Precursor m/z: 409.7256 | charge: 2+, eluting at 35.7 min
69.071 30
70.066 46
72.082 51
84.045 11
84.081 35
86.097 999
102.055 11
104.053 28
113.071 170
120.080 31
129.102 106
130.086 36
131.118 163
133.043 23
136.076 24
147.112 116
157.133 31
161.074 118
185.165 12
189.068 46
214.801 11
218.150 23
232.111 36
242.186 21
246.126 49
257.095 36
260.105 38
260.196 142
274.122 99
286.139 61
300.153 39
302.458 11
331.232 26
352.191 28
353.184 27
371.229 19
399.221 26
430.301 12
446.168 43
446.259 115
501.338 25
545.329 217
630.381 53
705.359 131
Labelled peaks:
72.08,imm V
84.05,imm E-H2O
84.08,imm K-NH3
86.10,imm L/I
102.06,imm E
129.10,y1-H2O
130.09,y1-NH3
133.04,imm C(cam)
147.11,y1
232.11,internal C[+57.0215]V-CO
242.19,y2-H2O
246.13,a2
260.11,internal C[+57.0215]V
260.20,y2
274.12,b2
286.14,internal VGE
300.15,internal GEL
353.18,y6++
371.23,y3-H2O
399.22,internal VGEL
446.17,internal C[+57.0215]VGE
446.26,y4
545.33,y5
705.36,y6
Candidates:
  IC[+57.0215]VGELK (confident, 99%)
Modified residues: carbamidomethylation on C2
Monoisotopic mass: 817.4368 Da
Cleavages seen: 5 of 6
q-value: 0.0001
From protein: Glycerol-3-phosphate dehydrogenase [NAD(+)] (A0A7M7H7T6)
Taxon: Nasonia vitripennis
Residues whose order the peaks leave open: G4-E5
Probable second peptide in the scan: GMEAVLAK [z=2] - b2 189.07, y2 218.15, y3 331.23, y4 430.30, y5 501.34, y6 630.38

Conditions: Sample source (organism): Nasonia vitripennis. The enzyme used for digestion was trypsin. Source instrument: Q Exactive HF.